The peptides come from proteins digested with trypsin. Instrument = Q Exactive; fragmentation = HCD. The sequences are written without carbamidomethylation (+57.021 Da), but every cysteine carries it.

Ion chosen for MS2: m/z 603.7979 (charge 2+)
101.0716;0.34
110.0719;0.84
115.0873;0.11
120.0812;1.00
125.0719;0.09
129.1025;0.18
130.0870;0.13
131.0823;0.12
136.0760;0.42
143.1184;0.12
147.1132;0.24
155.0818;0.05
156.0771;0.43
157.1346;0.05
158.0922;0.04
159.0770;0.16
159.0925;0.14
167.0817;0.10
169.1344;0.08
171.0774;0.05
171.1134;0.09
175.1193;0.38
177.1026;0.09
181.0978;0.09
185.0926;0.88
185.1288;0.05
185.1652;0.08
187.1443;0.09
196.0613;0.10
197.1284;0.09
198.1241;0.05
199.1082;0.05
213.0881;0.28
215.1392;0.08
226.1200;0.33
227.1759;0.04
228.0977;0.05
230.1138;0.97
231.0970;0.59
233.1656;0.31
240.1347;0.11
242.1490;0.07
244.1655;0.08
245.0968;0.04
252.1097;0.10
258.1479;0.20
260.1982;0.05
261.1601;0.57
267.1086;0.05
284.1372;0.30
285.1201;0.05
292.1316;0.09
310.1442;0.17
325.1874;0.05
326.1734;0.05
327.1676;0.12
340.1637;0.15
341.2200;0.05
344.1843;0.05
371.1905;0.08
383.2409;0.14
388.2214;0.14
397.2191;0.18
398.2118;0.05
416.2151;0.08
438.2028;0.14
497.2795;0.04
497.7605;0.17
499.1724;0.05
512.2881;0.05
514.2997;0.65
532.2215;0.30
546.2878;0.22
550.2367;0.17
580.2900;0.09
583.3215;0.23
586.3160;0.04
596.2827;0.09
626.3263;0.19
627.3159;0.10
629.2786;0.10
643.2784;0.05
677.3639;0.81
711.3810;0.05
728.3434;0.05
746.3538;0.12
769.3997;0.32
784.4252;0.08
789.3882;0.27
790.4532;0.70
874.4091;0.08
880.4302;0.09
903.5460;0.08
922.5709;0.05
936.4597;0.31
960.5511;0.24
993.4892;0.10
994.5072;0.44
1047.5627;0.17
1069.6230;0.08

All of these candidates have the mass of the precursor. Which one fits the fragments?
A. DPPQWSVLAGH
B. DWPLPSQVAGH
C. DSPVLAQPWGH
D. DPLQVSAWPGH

A, namely DPPQWSVLAGH. Matched b and y ions stand at 11 for A, 4 for B, 4 for C and 8 for D.

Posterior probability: 0.99
Annotated peaks: immonium Q 101.0716, immonium H 110.0719, y1 156.0771, immonium W 159.0925, a2 185.0926, b2 213.0881, int LAG 242.1490, y3 284.1372, b3-18 292.1316, b3 310.1442, int VLAG 341.2200, y4 397.2191, b4 438.2028, y9(2+) 497.7605, y10(2+) 546.2878, y6 583.3215, int PPQWS 596.2827, int PQWSVL 711.3810, y7 769.3997, y8-17 880.4302, b9 994.5072